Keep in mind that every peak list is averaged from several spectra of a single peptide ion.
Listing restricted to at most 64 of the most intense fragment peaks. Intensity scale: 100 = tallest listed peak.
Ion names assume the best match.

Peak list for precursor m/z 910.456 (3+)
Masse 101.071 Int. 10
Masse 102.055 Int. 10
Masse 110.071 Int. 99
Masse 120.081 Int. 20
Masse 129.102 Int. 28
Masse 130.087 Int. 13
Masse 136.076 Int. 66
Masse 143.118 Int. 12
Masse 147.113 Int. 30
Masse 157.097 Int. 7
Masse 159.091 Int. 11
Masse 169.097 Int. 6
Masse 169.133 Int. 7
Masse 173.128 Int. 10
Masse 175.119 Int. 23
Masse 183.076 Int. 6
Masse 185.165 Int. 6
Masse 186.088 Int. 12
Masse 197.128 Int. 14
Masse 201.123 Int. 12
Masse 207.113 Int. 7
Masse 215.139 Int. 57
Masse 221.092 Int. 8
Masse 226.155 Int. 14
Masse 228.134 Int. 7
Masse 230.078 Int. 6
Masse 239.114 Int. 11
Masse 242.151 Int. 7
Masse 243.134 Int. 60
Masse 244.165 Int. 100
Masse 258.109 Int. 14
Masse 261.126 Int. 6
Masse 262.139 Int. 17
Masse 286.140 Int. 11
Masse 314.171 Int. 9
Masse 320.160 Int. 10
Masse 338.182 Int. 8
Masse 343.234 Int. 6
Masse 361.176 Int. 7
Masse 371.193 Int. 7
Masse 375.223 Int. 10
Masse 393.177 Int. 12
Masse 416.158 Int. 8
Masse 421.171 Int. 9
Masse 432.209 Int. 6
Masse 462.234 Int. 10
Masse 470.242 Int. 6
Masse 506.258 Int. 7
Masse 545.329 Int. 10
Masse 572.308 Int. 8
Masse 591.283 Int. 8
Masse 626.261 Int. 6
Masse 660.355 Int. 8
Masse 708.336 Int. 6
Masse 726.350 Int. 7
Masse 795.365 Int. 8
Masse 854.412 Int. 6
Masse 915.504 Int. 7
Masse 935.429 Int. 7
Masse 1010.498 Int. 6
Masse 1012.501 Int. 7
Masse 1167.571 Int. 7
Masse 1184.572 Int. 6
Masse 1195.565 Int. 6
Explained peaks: 147.113 = y1 +K | 244.165 = y2 +P | 343.234 = y3 +V | 572.308 = y5 +DN | 393.177 = b4 | 726.350 = b7 +YVA | 1010.498 = b10 +VGK | 1195.565 = b12 +NA | 129.102 = y1-H2O | 130.087 = y1-NH3 | 226.155 = y2-H2O | 371.193 = y6-NH3++ | 708.336 = b7-H2O | 228.134 = internal AVG | 320.160 = internal GYV | 416.158 = internal WDN | 101.071 = Q immonium | 136.076 = Y immonium | 159.091 = W immonium
Proposed peptide: IEAGYVAVGKNAVGTDLYQWDNVPK with a sodium ion in place of a proton (+21.982 Da); the site is not settled (confidence 90%)

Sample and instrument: The analysed material came from Escherichia coli. Fragment ions were generated by HCD.